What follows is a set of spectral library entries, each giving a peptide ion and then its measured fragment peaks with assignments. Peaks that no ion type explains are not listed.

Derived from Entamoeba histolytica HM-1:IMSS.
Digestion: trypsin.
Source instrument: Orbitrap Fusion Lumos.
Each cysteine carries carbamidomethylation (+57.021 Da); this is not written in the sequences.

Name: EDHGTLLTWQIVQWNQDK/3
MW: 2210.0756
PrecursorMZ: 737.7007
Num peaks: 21
159.0917 100 imm(W)
245.0768 16 b2
390.1986 10 y3
487.2137 10 y4-17
504.2425 33 y4
591.2812 9 b10^2
635.2772 13 b6-18
653.2897 25 b6
673.2928 11 y5-17
690.3210 48 y5
766.3730 31 b7
801.3536 21 y6-17
818.3784 35 y6
849.4092 48 b8-18
867.4214 43 b8
917.4464 40 y7
1030.5300 30 y8
1035.4904 9 b9-18
1053.5022 11 b9
1141.5640 10 y9-17
1181.5571 27 b10
Assignment confidence: secure

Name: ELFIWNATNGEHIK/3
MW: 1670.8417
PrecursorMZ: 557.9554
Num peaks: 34
158.0923 9 int NA-28
159.0917 99 imm(W)
186.0875 6 int NA
215.1391 100 a2
225.1235 16 b2-18
233.1649 65 int LF-28
243.1341 32 b2
251.1499 9 int HI
260.1969 10 y2
261.1598 17 int LF
272.1759 14 int IW-28
300.1713 14 int IW
301.1297 23 int WN
324.1306 5 int GEH
372.1660 7 int WNA
372.1925 14 b3-18
390.2034 12 b3
397.2555 17 y3
414.2134 5 int IWN
438.1748 10 int NGEH
492.2505 7 y9^2
576.7761 25 y10-17^2
583.3206 22 y5
585.2863 12 y10^2
697.3638 40 y6
780.4017 6 y7-18
798.4100 46 y7
851.4384 8 y8-18
869.4471 45 y8
965.4782 5 y9-18
966.4642 13 y9-17
983.4900 53 y9
1152.5427 9 y10-17
1169.5691 20 y10
Assignment confidence: secure

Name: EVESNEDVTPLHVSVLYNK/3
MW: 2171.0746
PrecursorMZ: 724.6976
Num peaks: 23
187.1077 5 int VS
201.1235 100 a2
202.0823 7 int SN
211.1078 30 b2-18
229.1183 35 b2
244.0933 9 int NE
261.1564 22 y2
310.1765 8 y5-17^2
340.1510 9 b3-18
359.1205 7 int NED
424.2192 10 y3
446.1509 5 int SNED
480.2700 12 y8^2
537.3046 7 y4
585.3375 24 y10^2
635.8615 16 y11^2
685.4001 7 y12^2
742.9082 9 y13^2
798.4237 6 y14-18^2
822.4709 11 y7
959.5261 20 y8
1169.6670 37 y10
1270.7173 15 y11
Assignment confidence: secure

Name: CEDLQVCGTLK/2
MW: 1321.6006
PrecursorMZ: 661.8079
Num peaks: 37
147.1127 22 y1
201.1234 10 int DL-28
229.1181 6 int DL
242.1500 5 int LQ
260.1969 13 y2
262.0855 71 a2
272.0699 5 b2-18
290.0805 47 b2
301.0968 5 int CGT-18
319.1068 7 int CGT
357.1773 9 int DLQ
361.2449 6 y3
387.0972 10 b3-18
400.2552 5 y4-18
405.1074 100 b3
418.2658 25 y4
432.1917 4 int CGTL
456.2461 4 int DLQV
490.1962 9 a4
518.1910 12 b4
560.2886 4 y5-18
561.2696 4 y5-17
578.2964 60 y5
628.2379 4 b5-18
646.2480 6 b5
652.8006 7 precursor-18^2
677.3643 63 y6
745.3176 4 b6
787.4118 10 y7-18
788.3962 30 y7-17
805.4228 51 y7
918.5059 33 y8
1015.5225 5 y9-18
1016.5096 8 y9-17
1033.5331 73 y9
1144.5616 5 y10-18
1162.5767 15 y10
Assignment confidence: secure